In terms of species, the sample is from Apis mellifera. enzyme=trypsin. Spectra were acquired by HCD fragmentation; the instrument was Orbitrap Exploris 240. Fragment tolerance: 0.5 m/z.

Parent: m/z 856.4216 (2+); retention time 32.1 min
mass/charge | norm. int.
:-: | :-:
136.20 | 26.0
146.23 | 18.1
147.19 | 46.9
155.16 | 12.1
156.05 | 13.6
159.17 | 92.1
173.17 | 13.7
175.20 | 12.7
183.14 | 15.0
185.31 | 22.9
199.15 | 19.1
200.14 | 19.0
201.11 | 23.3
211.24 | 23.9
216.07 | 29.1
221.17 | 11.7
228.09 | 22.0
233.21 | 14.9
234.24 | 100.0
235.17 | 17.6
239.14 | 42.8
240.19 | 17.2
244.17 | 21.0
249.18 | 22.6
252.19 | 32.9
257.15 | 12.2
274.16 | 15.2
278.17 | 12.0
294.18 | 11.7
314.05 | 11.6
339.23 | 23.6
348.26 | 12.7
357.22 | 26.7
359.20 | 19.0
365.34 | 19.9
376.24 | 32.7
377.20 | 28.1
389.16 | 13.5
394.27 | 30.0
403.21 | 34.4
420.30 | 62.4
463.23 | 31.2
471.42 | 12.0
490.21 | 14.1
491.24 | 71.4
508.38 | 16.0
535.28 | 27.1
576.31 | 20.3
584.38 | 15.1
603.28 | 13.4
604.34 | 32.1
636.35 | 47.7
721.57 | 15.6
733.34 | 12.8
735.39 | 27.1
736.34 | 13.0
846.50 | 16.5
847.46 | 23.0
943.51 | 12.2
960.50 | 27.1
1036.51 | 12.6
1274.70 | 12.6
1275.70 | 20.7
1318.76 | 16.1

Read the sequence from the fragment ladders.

Precursor record: m/z 856.4216 | charge 2+ | neutral mass 1710.829 Da.

y series, reading in from the C-terminus, initial value water plus a proton (19.018):
y1 147.19: +128.17 = K/Q
y2 234.24: +87.05 = S
y3 420.30: +186.06 = W
y4 535.28: +114.98 = D
y5 636.35: +101.07 = T
y6 735.39: +99.04 = V
y ion 1318.76: +583.37 = a gap (residues unknown)
Spacing between the final y ion and MH+: 393.08 = a gap (residues unknown)

For the b series, read from the N-terminus and start from a proton (1.007):
b2 257.15: +256.14 = possibly K/Q + K/Q
b3 394.27: +137.12 = H
b4 508.38: +114.11 = N

Given the precursor mass, the b ion at 508.38 and the y ion at 735.39 break bonds that are 469.07 apart: a gap (residues unknown)

What the steps support is [256.14 Da]HN[469.07 Da]VTDWS(K/Q); they leave the rest open.

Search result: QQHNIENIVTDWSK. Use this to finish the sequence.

- QQ: calculated 256.117, observed 256.14
- IENI: calculated 469.254, observed 469.07
The whole peptide comes to 1710.833 Da, against 1710.829 measured.

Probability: 99%
Fragment ions:
  234.24 y2
  159.17 immonium W
  491.24 b4-NH3
  420.30 y3
  636.35 y5
  147.19 y1
  239.14 b2-H2O
  403.21 y3-NH3
  376.24 b3-H2O
  604.34 b5-NH3
  394.27 b3
  535.28 y4
  735.39 y6
  960.50 b8-NH3
  1275.70 b11-NH3
  846.50 b7-H2O
  1318.76 y11
  508.38 b4
  490.21 b4-H2O
  736.34 y6+i
  733.34 b6-NH3
  1274.70 b11-H2O
  257.15 b2